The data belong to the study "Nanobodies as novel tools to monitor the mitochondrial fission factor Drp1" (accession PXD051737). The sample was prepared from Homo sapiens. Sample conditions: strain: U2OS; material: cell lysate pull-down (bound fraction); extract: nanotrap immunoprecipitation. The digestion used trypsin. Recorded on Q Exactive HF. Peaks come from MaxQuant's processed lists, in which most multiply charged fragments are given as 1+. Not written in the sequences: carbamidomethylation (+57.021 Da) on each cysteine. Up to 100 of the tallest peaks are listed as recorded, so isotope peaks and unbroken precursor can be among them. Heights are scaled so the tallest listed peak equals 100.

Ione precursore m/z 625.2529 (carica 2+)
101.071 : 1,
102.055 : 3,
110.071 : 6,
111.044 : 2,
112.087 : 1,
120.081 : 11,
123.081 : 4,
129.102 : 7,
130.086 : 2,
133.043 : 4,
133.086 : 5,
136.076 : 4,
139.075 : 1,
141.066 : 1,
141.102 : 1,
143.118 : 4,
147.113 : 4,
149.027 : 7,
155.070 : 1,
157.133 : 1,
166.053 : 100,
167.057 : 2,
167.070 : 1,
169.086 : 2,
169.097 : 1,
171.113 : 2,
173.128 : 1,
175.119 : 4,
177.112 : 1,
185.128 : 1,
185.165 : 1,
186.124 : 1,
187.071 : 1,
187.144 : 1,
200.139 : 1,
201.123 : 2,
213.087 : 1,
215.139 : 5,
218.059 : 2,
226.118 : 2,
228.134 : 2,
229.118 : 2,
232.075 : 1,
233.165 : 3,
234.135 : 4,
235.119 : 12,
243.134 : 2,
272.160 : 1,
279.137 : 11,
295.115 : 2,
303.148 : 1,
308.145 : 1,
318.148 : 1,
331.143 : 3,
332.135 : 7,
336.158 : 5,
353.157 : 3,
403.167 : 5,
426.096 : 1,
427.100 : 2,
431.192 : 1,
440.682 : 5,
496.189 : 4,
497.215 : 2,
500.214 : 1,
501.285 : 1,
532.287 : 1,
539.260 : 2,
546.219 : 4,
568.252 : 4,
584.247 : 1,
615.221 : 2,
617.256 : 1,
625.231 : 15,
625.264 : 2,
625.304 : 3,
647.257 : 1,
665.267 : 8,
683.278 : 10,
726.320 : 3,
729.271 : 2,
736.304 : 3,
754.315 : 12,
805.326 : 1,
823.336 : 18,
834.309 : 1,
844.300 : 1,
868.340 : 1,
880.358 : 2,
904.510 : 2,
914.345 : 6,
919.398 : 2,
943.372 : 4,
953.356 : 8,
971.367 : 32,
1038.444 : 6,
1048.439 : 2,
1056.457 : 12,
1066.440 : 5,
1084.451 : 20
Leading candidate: HPDFADACGLM[+15.9949], near certain, 99%
Mods: oxidation on M11 | Theoretical neutral mass: 1248.4903 Da | Precursor error: +0.7 ppm | Explained intensity: 66% | Backbone bonds with an ion: 8 of 10 | Observed mass: 1248.491 Da | Peptide ends: one end was not made by the enzyme
Fragment ions: 166.053 y1, 279.137 y2, 336.158 y3, 496.189 y4, 235.119 b2, 497.215 b4, 568.252 b5, 683.278 b6, 754.315 b7, 914.345 b8, 971.367 b9, 1084.451 b10, 102.055 y1-64, 215.139 y2-64, 272.160 y3-64, 318.148 y3-18, 1048.439 y10-64, 332.135 b3-18, 665.267 b6-18, 736.304 b7-18, 953.356 b9-18, 1066.440 b10-18, 726.320 a7, 943.372 a9, 1056.457 a10, 143.118 int. GL-28, 171.113 int. GL, 187.071 int. AD, 213.087 int. PD, 218.059 int. CG, 232.075 int. AC, 331.143 int. CGL, 431.192 int. PDFA, 546.219 int. PDFAD, 617.256 int. PDFADA, 110.071 imm. H, 120.081 imm. F, 133.043 imm. C(cam), 167.057 y1+i